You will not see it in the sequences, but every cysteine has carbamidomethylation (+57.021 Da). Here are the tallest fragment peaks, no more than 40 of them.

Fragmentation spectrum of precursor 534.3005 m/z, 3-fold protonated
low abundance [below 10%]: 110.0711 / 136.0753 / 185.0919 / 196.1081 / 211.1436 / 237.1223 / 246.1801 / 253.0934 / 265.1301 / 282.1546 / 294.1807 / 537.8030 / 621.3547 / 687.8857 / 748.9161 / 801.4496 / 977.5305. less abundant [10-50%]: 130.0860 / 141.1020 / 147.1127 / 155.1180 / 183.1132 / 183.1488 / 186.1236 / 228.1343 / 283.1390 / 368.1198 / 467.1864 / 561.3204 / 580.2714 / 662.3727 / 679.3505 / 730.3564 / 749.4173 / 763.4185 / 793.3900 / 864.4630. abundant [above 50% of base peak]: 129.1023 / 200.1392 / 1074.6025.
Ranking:
* NINGKPITTTTDVVK, 99%
Matched intensity: 62%
Bonds covered: 8 of 14
From protein: Serine protease HTRA4 (HTRA4, P83105)
Position in protein: 434-448
Organism: Homo sapiens
Precursor neutral mass: 1599.880 Da
Peak assignments:
147.1127: y1
246.1801: y2
561.3204: y5
662.3727: y6
763.4185: y7
864.4630: y8
1074.6025: y10
537.8030: y10^2
228.1343: b2
129.1023: y1-H2O
130.0860: y1-NH3
621.3547: y12-H2O^2
200.1392: a2
183.1488: int(PI-CO)
186.1236: int(GK)
211.1436: int(PI)

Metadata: The material is from Homo sapiens. Fragmentation = HCD.